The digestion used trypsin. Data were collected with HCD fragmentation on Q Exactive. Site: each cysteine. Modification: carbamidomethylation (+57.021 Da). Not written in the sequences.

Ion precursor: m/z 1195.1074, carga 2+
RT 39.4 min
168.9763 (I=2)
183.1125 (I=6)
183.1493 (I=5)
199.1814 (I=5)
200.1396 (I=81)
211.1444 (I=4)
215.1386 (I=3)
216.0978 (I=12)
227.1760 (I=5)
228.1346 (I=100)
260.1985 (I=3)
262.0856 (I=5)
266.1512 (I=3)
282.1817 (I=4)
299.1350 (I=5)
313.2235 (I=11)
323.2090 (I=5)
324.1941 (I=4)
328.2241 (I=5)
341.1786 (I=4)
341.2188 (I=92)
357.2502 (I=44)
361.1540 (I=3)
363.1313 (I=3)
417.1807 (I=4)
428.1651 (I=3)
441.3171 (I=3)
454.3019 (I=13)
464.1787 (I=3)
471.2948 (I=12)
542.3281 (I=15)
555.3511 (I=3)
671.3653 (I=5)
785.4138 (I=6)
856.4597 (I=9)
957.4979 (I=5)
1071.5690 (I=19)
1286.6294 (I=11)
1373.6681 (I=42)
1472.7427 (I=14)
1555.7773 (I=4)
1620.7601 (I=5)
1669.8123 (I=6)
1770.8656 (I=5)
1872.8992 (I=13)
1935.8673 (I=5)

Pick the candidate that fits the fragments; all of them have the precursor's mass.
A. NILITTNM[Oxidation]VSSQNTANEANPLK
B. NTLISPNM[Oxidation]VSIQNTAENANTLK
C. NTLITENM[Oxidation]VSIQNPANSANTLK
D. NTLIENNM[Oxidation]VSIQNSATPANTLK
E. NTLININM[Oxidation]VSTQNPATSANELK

NILITTNM[Oxidation]VSSQNTANEANPLK, option A. Matches among the b and y ions: 15 for A, 2 for B, 2 for C, 3 for D and 2 for E.

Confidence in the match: 0.99
Peak identities: {"228.1346": "b2", "341.2188": "b3", "200.1396": "a2", "357.2502": "y3", "1373.6681": "y13", "542.3281": "y5", "1472.7427": "y14", "454.3019": "b4", "471.2948": "y4", "216.0978": "internal TN", "1286.6294": "y12", "313.2235": "a3", "856.4597": "y8", "785.4138": "y7", "1669.8123": "y16-CH4SO", "957.4979": "y9", "199.1814": "internal IL-CO", "323.2090": "b3-H2O", "262.0856": "internal NM[Oxidation]", "183.1493": "internal PL-CO", "1770.8656": "y17-CH4SO", "671.3653": "y6", "227.1760": "internal IL", "328.2241": "internal LIT", "1555.7773": "y15-CH4SO", "324.1941": "b3-NH3", "211.1444": "internal PL", "464.1787": "internal TTNM[Oxidation]", "555.3511": "b5", "363.1313": "internal TNM[Oxidation]", "260.1985": "y2", "361.1540": "internal NM[Oxidation]V", "215.1386": "internal IT"}